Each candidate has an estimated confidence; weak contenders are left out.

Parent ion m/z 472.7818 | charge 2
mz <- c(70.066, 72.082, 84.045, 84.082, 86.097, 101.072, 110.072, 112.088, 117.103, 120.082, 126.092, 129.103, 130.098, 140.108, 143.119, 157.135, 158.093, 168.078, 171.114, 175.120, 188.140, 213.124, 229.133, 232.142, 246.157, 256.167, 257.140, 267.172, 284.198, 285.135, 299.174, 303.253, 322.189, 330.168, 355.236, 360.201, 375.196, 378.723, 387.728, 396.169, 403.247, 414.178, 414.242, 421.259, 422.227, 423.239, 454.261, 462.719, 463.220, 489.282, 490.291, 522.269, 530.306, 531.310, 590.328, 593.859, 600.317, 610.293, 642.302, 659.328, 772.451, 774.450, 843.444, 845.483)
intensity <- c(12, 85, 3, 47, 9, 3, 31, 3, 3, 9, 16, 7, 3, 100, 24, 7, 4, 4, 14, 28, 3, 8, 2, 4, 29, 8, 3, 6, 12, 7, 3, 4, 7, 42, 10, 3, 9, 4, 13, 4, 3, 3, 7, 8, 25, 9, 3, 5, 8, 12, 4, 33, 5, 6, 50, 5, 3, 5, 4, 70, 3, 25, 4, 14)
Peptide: VAK[Propionyl]TNSLR [0.90]
Elemental formula: C40H73N13O13
Error: +4.2 ppm
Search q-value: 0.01
Protein match: Borealin (CDCA8, Q53HL2)
Protein positions: 10-17
Protein's organism: Homo sapiens
Identified fragments:
72.08,imm(V)
86.10,imm(L/I)
112.09,imm(R-NH3)
143.12,a2
158.09,y1-NH3
171.11,b2
175.12,y1
355.24,b3
378.72,y6-H2O^2
387.73,y6^2
414.24,y7-H2O^2
489.28,y4
590.33,y5
774.45,y6
845.48,y7

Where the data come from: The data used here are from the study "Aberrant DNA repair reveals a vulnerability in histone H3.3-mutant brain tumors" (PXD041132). organism=Homo sapiens. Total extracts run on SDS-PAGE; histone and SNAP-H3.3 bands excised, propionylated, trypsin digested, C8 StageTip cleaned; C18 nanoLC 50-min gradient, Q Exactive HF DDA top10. Experimental condition: strain: U2OS; material: cells (histone gel bands from total extract). Digestion: trypsin. Tandem mass spectra were obtained on Q Exactive HF by means of HCD fragmentation.